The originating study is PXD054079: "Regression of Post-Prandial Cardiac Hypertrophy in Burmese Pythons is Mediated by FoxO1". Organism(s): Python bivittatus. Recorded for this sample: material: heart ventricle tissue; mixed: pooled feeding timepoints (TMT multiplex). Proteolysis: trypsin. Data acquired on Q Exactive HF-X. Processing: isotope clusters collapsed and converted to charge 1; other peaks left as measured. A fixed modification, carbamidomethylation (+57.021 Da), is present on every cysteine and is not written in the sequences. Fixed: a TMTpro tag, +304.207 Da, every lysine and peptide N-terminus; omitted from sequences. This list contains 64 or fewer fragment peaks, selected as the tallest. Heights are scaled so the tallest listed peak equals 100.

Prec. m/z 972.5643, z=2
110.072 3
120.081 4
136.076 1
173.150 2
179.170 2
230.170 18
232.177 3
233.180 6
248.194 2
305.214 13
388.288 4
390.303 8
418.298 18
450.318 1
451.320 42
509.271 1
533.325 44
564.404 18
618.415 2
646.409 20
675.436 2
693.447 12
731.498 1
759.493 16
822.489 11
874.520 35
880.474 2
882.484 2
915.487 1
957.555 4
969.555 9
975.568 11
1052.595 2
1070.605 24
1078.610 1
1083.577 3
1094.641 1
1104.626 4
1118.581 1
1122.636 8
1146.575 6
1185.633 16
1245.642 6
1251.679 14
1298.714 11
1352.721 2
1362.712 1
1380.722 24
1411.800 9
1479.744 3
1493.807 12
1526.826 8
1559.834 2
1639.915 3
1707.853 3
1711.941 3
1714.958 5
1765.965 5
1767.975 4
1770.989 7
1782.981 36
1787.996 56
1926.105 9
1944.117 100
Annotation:
| m/z | ion |
|---|---|
| 120.081 | F immonium |
| 305.214 | intact tag |
| 390.303 | a1+ |
| 418.298 | b1+ |
| 451.320 | y1+ |
| 533.325 | b2+ |
| 564.404 | y2+ |
| 618.415 | a3+ |
| 646.409 | b3+ |
| 675.436 | y3-H2O+ |
| 693.447 | y3+ |
| 731.498 | a4+ |
| 759.493 | b4+ |
| 822.489 | y4+ |
| 874.520 | b5+ |
| 957.555 | b6-H2O+ |
| 969.555 | y5+ |
| 975.568 | b6+ |
| 1052.595 | y6-H2O+ |
| 1070.605 | y6+ |
| 1094.641 | a7+ |
| 1104.626 | b7-H2O+ |
| 1122.636 | b7+ |
| 1185.633 | y7+ |
| 1251.679 | b8+ |
| 1298.714 | y8+ |
| 1352.721 | a9+ |
| 1362.712 | b9-H2O+ |
| 1380.722 | b9+ |
| 1411.800 | y9+ |
| 1493.807 | b10+ |
| 1526.826 | y10+ |
| 1944.117 | precursor+ |
ID: LDILDTFEEIK
ID confidence: 99%
Alternatives: none in contention
Modifications: only the fixed ones
Precursor mass error: +1.4 ppm
Cleavages seen: 10 of 10
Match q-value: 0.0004
Protein's organism: Python bivittatus
Neutral mass: 1943.114 Da
Residues whose order the peaks leave open: none